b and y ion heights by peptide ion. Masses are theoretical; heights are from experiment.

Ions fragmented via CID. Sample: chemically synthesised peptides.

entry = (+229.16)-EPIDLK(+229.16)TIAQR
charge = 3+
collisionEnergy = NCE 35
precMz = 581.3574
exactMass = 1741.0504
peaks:
- 175.119  2 = y1
- 359.213  16 = b1
- 374.215  1 = y3
- 473.306  1 = y6(2+)
- 487.299  1 = y4
- 529.848  100 = y7(2+)
- 569.350  2 = b3
- 587.361  1 = y8(2+)
- 588.346  2 = y5
- 628.387  8 = b7(2+)
- 684.377  44 = b4
- 684.929  15 = b8(2+)
- 692.430  44 = y10(2+)
- 720.447  12 = b9(2+)
- 784.477  13 = b10(2+)
- 797.461  1 = b5
//

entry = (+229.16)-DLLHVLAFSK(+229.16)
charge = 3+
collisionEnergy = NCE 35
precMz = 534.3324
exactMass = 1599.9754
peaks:
- 341.210  6 = y4(2+)
- 354.716  81 = b4(2+)
- 376.276  25 = y1
- 447.287  12 = y6(2+)
- 460.792  94 = b6(2+)
- 463.308  44 = y2
- 496.311  100 = b7(2+)
- 515.816  19 = y7(2+)
- 569.845  31 = b8(2+)
- 571.365  12 = b3
- 610.376  69 = y3
- 613.361  25 = b9(2+)
- 681.413  50 = y4
- 708.424  12 = b4
- 794.497  31 = y5
//

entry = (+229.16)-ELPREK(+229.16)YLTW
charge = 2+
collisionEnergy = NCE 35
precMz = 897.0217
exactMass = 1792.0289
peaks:
- 306.145  1 = y2
- 359.213  18 = b1
- 472.297  19 = b2
- 606.379  16 = b6(2+)
- 612.851  3 = y7(2+)
- 661.377  18 = y8(2+)
- 687.911  39 = b7(2+)
- 717.919  100 = y9(2+)
- 725.451  9 = b4
- 744.453  46 = b8(2+)
- 794.977  67 = b9(2+)
- 854.493  18 = b5
- 939.550  21 = y5
- 1068.593  9 = y6
- 1211.751  2 = b6
- 1224.694  1 = y7
- 1321.747  19 = y8
- 1374.815  3 = b7
- 1434.831  12 = y9
- 1487.899  3 = b8
//

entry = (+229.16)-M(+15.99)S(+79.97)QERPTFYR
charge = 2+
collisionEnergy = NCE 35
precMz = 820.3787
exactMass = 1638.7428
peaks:
- 338.182  4 = y2
- 377.206  13 = b1
- 420.230  1 = y6(2+)
- 484.751  1 = y7(2+)
- 485.251  25 = y3
- 544.204  5 = b2
- 548.780  2 = y8(2+)
- 578.257  1 = b7(2+)
- 632.280  10 = y9(2+)
- 651.791  5 = b8(2+)
- 672.263  5 = b3
- 683.351  100 = y5
- 733.323  16 = b9(2+)
- 801.305  38 = b4
- 839.452  72 = y6
- 957.406  48 = b5
- 968.495  6 = y7
- 1096.553  21 = y8
- 1155.507  1 = b7
- 1263.552  13 = y9
- 1302.575  4 = b8
- 1465.638  14 = b9
//

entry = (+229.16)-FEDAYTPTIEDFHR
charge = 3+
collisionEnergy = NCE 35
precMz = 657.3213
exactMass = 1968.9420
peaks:
- 230.127  3 = y3(2+)
- 312.178  3 = y2
- 377.239  2 = b1
- 408.704  3 = y6(2+)
- 459.246  10 = y3
- 506.281  1 = b2
- 507.754  100 = y8(2+)
- 558.278  25 = y9(2+)
- 574.273  10 = y4
- 621.308  12 = b3
- 639.809  10 = y10(2+)
- 675.328  5 = y11(2+)
- 692.345  25 = b4
- 703.316  22 = y5
- 732.841  1 = y12(2+)
- 797.363  2 = y13(2+)
- 816.400  13 = y6
- 855.409  34 = b5
- 898.422  9 = b13(2+)
- 917.448  11 = y7
- 956.456  53 = b6
- 1014.500  41 = y8
- 1115.548  3 = y9
- 1154.557  3 = b8
//